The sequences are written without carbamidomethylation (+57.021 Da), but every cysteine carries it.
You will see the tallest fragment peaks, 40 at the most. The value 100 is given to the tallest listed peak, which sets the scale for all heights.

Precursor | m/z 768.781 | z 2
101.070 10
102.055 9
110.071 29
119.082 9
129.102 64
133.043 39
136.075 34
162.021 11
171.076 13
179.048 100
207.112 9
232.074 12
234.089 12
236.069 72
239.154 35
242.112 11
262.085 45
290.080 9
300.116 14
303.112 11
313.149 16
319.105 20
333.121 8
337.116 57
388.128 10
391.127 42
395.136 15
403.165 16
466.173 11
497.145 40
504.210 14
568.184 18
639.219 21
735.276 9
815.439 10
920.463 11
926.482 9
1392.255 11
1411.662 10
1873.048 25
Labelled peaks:
y1: 179.048
y2: 236.069
y3: 337.116
b2: 262.085
b3: 391.127
y4: 497.145
C(cam) immonium: 133.043
Y immonium: 136.075
y6: 639.219
y3-H2O: 319.105
y5: 568.184
int CEI: 403.165
int CAY: 395.136
b4: 504.210
a2: 234.089
int CA: 232.074
int AAC: 303.112
int CAYA: 466.173
int CE: 290.080
E immonium: 102.055
b6: 735.276
int ACT: 333.121
Likeliest peptide: TCEICAYAACTGC
Estimated probability: 99%
PTMs: only the fixed ones
Calculated monoisotopic mass: 1535.5513 Da
Share of listed intensity explained: 67%
Bonds covered: 10 of 12
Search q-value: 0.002
Protein: Guanylin (Guca2a, P33680)
Residues: 104-116
Precursor neutral mass: 1535.547 Da
Stretches of unproven order: T1-C2, C5-A6

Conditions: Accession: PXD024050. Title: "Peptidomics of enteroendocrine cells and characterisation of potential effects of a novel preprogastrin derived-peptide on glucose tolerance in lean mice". The origin of the sample is Mus musculus. The workflow contained no protease digestion step. Mass spectrometer used: Q Exactive.